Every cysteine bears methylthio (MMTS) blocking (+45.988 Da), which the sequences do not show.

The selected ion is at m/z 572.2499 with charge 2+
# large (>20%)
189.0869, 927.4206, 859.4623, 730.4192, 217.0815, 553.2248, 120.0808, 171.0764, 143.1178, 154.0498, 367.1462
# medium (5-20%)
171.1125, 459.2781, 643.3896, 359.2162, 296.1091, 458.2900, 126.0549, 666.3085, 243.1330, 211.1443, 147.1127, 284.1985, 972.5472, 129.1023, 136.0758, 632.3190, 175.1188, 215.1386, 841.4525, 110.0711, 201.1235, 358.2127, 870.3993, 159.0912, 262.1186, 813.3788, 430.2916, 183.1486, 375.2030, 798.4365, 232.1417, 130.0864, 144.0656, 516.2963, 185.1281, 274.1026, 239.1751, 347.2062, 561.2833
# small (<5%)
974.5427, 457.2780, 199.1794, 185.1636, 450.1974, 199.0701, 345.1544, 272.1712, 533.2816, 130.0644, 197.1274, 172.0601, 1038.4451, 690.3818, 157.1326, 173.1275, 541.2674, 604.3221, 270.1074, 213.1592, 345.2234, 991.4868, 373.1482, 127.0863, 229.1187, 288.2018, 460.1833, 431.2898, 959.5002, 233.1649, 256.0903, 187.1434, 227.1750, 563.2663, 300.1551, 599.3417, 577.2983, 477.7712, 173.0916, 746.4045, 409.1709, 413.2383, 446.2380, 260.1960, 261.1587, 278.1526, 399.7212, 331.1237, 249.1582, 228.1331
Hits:
#1 SEGGFIWACK: high
Modified residues: only the fixed ones; Elemental formula: C51H74N12O14S2; Monoisotopic mass: 1142.4889 Da; Error: -3.2 ppm; Share of listed intensity explained: 41%; Bond coverage: 8 of 9; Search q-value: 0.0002; Observed mass: 1142.485 Da
Identified fragments: 120.0808: imm. F, 129.1023: y1-H2O, 130.0864: y1-NH3, 147.1127: y1, 159.0912: imm. W, 189.0869: a2, 199.0701: b2-H2O, 217.0815: b2, 256.0903: b3-H2O, 262.1186: internal GGF, 274.1026: b3, 296.1091: y2, 331.1237: b4, 367.1462: y3, 375.2030: internal GGFI, 460.1833: b5-H2O, 553.2248: y4, 666.3085: y5, 813.3788: y6, 870.3993: y7, 927.4206: y8, 1038.4451: y9-H2O
Looks chimeric with: GLIESALNLGR (2+), giving 171.1125: b2, 175.1188: y1, 232.1417: y2, 284.1985: b3, 345.2234: y3, 413.2383: b4, 643.3896: y6, 730.4192: y7, 798.4365: b8, 859.4623: y8, 972.5472: y9

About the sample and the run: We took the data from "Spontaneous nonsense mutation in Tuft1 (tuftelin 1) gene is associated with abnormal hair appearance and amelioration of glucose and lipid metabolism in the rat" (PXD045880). Sample source (organism): Rattus norvegicus. The sample: strain: BXH6 recombinant inbred; material: liver; genotype: Tuft1 nonsense mutant. The protease here was trypsin. Spectra were recorded on Orbitrap Exploris 480 using HCD fragmentation.